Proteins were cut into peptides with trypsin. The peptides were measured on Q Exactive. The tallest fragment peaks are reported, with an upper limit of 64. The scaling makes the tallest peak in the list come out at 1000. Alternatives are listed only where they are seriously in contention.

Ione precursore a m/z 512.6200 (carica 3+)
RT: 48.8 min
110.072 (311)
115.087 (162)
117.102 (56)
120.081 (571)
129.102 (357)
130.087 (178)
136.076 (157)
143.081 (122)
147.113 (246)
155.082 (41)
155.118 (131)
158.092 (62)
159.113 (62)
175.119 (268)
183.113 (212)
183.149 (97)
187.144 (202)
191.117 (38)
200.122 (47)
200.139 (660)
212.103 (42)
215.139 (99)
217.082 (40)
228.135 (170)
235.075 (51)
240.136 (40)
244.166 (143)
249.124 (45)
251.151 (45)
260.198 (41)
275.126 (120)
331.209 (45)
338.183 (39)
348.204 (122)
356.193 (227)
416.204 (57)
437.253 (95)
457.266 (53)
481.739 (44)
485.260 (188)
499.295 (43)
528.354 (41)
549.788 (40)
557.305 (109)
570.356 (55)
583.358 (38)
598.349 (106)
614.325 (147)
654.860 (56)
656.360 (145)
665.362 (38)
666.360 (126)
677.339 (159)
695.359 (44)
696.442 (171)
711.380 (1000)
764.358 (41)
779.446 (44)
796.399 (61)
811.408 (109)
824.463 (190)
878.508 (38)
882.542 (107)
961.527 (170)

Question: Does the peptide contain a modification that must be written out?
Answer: Modifications to report: none.

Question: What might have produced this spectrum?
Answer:
- NLPIHHIPGPEGVR: 99%

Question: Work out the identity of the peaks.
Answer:
| m/z | ion |
|---|---|
| 175.119 | y1 |
| 331.209 | y3 |
| 557.305 | y5 |
| 614.325 | y6 |
| 711.380 | y7 |
| 356.193 | y7^2 |
| 824.463 | y8 |
| 961.527 | y9 |
| 549.788 | y10^2 |
| 654.860 | y12^2 |
| 228.135 | b2 |
| 158.092 | y1-NH3 |
| 695.359 | b6-NH3 |
| 200.139 | a2 |
| 348.204 | int PIH |
| 485.260 | int PIHH |
| 598.349 | int PIHHI |
| 110.072 | Imm-H |